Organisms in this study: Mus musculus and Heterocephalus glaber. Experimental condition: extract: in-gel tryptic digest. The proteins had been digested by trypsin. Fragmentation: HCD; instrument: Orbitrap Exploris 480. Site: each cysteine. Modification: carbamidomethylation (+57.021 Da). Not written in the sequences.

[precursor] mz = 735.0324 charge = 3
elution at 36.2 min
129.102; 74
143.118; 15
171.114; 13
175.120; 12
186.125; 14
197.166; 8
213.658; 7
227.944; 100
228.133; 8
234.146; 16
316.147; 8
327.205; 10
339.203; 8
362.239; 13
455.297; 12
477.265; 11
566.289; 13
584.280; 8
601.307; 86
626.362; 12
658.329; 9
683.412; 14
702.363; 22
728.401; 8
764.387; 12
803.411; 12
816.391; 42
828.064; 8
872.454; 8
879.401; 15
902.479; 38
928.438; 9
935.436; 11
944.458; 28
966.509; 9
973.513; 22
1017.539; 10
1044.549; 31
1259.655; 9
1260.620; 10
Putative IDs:
- AVADRLFEAASQQNTPSQNR: 99%
Modified residues: none
Chemical formula: C91H147N31O33
Calculated monoisotopic mass: 2202.0778 Da
Mass error: -1.1 ppm
Matched intensity: 45%
Order not fixed by the main ion series: A1-V2, A3-L6, F7-E8, P16-N19
Annotated peaks: 601.307 y5, 816.391 y7, 902.479 b8, 1044.549 b10, 944.458 y8, 973.513 b9, 702.363 y6, 143.118 a2, 171.114 b2, 566.289 b11(2+), 175.120 y1, 626.362 b6, 1259.655 b12, 584.280 y5-17